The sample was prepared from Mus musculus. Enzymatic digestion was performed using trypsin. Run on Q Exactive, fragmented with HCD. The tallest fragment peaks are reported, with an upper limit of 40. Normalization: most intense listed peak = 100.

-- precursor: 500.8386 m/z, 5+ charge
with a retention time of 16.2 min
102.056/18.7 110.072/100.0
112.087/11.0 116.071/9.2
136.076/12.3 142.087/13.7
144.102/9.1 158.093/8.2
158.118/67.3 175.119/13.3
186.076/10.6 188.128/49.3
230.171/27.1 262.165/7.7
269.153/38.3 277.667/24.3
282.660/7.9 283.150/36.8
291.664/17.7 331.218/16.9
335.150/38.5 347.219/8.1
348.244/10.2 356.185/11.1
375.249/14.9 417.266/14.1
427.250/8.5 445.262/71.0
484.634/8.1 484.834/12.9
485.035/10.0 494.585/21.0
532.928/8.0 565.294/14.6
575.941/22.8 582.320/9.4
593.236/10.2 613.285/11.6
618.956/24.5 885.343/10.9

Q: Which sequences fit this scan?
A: (tmt)-TNHEEDK(tmt)M(ox)RYEEEC(cam)R 0.99

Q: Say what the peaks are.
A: imm. E (102.056); imm. H (110.072); imm. R-NH3 (112.087); imm. Y (136.076); y1-NH3 (158.093); y1 (175.119); tag ion (230.171); b3-H2O++ (282.660); b3-NH3++ (283.150); b3++ (291.664); b1 (331.218); y2 (335.150); b4++ (356.185); a2 (417.266); b2-H2O (427.250); b2 (445.262); b3-NH3 (565.294); b3 (582.320); y4 (593.236); y6 (885.343)

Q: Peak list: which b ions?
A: b1, b2, b3 and b4.

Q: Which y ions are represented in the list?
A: y1, y2, y4 and y6.